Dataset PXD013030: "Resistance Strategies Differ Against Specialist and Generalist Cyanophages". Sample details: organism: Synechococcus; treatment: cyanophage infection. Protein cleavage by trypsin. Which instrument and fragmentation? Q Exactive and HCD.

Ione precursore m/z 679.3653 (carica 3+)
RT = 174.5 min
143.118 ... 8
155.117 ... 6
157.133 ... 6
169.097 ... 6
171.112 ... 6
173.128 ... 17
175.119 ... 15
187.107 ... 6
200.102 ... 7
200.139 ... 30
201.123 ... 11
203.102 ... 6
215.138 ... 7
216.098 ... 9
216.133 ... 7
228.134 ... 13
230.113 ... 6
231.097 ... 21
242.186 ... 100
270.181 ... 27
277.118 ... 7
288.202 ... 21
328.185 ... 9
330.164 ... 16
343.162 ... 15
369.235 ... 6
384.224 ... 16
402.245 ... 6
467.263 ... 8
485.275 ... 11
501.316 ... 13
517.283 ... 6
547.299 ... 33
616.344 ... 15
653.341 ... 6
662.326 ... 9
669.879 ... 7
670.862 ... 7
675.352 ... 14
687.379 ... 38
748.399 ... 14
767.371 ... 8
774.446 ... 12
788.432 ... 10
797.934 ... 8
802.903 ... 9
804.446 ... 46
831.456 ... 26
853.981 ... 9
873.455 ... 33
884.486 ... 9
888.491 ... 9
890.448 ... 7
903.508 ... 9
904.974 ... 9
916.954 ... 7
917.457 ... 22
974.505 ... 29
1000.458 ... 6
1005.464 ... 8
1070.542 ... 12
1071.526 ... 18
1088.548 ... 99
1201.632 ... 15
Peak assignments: 175.119 -> y1; 288.202 -> y2; 748.399 -> y14^2; 797.934 -> y15^2; 904.974 -> y17^2; 228.134 -> b2; 343.162 -> b3; 200.139 -> a2
Candidate: (cam)-GIDVVSGGTDNHVVLLDLR
ID confidence: 35%
Measured neutral mass: 2035.074 Da